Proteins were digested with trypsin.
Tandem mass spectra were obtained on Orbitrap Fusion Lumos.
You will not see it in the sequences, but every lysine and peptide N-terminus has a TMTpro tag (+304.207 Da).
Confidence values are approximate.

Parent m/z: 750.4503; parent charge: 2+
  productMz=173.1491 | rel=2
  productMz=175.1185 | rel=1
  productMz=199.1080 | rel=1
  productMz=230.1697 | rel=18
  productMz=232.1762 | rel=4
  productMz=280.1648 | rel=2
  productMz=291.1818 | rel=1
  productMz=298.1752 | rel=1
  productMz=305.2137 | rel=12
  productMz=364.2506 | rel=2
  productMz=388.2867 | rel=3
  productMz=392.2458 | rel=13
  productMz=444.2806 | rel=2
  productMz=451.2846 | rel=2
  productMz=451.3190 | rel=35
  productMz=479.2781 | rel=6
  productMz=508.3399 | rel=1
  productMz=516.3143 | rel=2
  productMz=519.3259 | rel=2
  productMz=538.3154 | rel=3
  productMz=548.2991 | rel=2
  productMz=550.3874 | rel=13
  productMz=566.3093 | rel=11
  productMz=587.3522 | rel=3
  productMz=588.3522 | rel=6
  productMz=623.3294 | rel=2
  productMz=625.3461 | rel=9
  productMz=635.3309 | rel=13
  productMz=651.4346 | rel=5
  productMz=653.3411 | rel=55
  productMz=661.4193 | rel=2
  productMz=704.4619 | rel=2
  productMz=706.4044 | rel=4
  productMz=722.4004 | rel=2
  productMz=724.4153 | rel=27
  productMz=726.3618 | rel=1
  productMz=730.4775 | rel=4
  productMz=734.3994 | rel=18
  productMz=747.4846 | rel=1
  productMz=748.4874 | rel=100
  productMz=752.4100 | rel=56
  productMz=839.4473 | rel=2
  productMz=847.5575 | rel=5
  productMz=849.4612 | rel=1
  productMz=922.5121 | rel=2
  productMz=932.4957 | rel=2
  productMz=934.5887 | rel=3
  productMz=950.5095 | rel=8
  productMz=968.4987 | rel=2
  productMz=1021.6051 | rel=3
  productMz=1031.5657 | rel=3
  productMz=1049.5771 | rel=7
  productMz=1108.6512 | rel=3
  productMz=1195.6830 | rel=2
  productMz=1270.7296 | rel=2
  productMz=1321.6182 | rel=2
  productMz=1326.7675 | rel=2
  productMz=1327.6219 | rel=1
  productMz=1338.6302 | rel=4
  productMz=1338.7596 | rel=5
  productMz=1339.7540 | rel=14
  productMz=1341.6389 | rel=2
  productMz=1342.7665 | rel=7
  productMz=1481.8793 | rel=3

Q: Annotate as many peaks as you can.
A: 199.1080 internal-PT | 280.1648 internal-VPT-H2O | 298.1752 internal-VPT | 305.2137 whole tag | 364.2506 a1 | 392.2458 b1 | 451.2846 a2 | 451.3190 y1 | 479.2781 b2 | 538.3154 a3 | 548.2991 b3-H2O | 550.3874 y2 | 566.3093 b3 | 625.3461 a4 | 635.3309 b4-H2O | 651.4346 y3 | 653.3411 b4 | 724.4153 a5 | 730.4775 y4-H2O | 734.3994 b5-H2O | 748.4874 y4 | 752.4100 b5 | 847.5575 y5 | 849.4612 b6 | 922.5121 a7 | 932.4957 b7-H2O | 934.5887 y6 | 950.5095 b7 | 1031.5657 b8-H2O | 1049.5771 b8 | 1108.6512 y8

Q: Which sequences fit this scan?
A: SSSSVPTVK - 0.99

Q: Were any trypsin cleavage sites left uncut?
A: Zero.

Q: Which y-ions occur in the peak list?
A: y1, y2, y3, y4, y5, y6 and y8.

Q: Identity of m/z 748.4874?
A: m/z 748.4874: y4, the last 4 residues (PTVK), charge 1+.